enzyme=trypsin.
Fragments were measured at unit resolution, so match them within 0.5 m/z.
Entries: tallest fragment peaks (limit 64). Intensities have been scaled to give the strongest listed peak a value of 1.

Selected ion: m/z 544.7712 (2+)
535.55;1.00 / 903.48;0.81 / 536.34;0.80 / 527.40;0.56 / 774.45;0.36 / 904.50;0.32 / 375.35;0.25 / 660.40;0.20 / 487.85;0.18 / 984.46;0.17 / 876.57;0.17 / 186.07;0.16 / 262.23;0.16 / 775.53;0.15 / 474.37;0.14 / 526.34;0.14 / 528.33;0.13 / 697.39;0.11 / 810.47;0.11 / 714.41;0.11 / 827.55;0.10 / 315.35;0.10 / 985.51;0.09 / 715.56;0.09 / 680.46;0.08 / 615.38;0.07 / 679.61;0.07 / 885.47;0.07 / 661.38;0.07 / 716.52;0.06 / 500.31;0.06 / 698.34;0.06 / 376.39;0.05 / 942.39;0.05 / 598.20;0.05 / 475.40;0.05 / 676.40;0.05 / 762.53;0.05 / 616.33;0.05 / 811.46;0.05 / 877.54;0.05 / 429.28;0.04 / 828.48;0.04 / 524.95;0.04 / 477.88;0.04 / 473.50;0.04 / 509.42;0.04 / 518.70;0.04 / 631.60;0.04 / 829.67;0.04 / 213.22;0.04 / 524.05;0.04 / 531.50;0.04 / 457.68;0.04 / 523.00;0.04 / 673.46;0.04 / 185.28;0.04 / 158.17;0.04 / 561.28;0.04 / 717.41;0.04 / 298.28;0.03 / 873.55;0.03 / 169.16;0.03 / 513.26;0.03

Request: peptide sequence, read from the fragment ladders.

The neutral mass of the precursor (m/z 544.7712, 2+) is 1087.528 Da.

The y ions, taken from the C-terminus, build up from water plus a proton (19.018):
y2 262.23: +243.21 = a gap that may be D + K/Q, or E + N, or G + W, or R + S (this step gives no order)
y3 375.35: +113.12 = L/I
y4 474.37: +99.02 = V
y5 660.40: +186.03 = W
y6 774.45: +114.05 = N
y7 903.48: +129.03 = E
Delta (MH+ - last y): 185.06 = a gap that may be A + N, or G + K/Q (this step gives no order)

b ions read from the N-terminal end; the starting point is a proton (1.007):
b2 186.07: +185.06 = a gap that may be A + N, or G + K/Q (this step gives no order)
b3 315.35: +129.28 = E
b4 429.28: +113.93 = N
b5 615.38: +186.10 = W
b6 714.41: +99.03 = V
b7 827.55: +113.14 = L/I
b8 942.39: +114.84 = D
Interval from the last b ion to the full peptide (MH+ less H2O): 128.13 = K/Q

So far the sequence reads [185.06 Da]ENWVLD(K/Q), with masses in place of the unread parts. Any L could be I.

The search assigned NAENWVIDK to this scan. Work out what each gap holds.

- NA: calculated 185.080, observed 185.06
The peptide's calculated mass is 1087.530 Da.

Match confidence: 99%
Marked peaks:
m/z 158.17: a2
m/z 169.16: b2-17
m/z 186.07: b2
m/z 262.23: y2
m/z 298.28: b3-17
m/z 315.35: b3
m/z 375.35: y3
m/z 376.39: y3 isotope
m/z 429.28: b4
m/z 474.37: y4
m/z 475.40: y4 isotope
m/z 487.85: y8^2
m/z 535.55: precursor-18^2
m/z 598.20: b5-17
m/z 615.38: b5
m/z 660.40: y5
m/z 661.38: y5 isotope
m/z 697.39: b6-17
m/z 698.34: b6-17 isotope
m/z 714.41: b6
m/z 774.45: y6
m/z 775.53: y6 isotope
m/z 810.47: b7-17
m/z 811.46: b7-17 isotope
m/z 827.55: b7
m/z 828.48: b7 isotope
m/z 885.47: y7-18
m/z 903.48: y7
m/z 904.50: y7 isotope
m/z 942.39: b8